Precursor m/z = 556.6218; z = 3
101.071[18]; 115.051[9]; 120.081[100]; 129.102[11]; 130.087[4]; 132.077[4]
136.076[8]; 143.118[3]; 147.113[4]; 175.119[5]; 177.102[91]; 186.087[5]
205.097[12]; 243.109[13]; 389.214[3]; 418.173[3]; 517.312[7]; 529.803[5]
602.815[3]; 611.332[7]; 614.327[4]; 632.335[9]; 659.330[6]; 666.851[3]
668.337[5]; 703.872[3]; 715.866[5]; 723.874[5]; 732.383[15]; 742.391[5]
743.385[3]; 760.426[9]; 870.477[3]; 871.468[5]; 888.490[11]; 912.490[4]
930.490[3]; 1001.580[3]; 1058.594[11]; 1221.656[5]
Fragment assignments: 120.08 [Imm-F], 177.10 [a2], 101.07 [Imm-Q], 732.38 [y13^2+], 243.11 [internal-GGQ], 205.10 [b2], 888.49 [y7], 1058.59 [y9], 129.10 [y1-H2O], 632.34 [y5], 760.43 [y6], 115.05 [internal-GG], 136.08 [Imm-Y], 517.31 [y4], 611.33 [y10^2+], 1221.66 [y10], 186.09 [internal-GQ], 529.80 [y9^2+], 871.47 [y7-NH3], 723.87 [y13-NH3^2+], 147.11 [y1], 130.09 [y1-NH3], 614.33 [y5-H2O], 1001.58 [y8], 602.82 [y10-NH3^2+], 870.48 [y7-H2O], 666.85 [y11-NH3^2+]
Interpretation: GFGGQYGIQKDRVDK [99%]
Mods: none | Molecular formula: C73H114N22O23 | Precursor mass error: +0.5 ppm | Explained intensity: 88% | Cleavages seen: 9 of 14 | Source protein: Hematopoietic lineage cell-specific protein (HCLS1, P14317) | Residues whose order the peaks leave open: G1-F2, G3-Q5, R12-D14

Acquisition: The origin of the sample is Homo sapiens. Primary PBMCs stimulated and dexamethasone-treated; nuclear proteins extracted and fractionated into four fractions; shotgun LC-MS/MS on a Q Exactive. Proteolytic enzyme: trypsin. Which fragmentation method? HCD.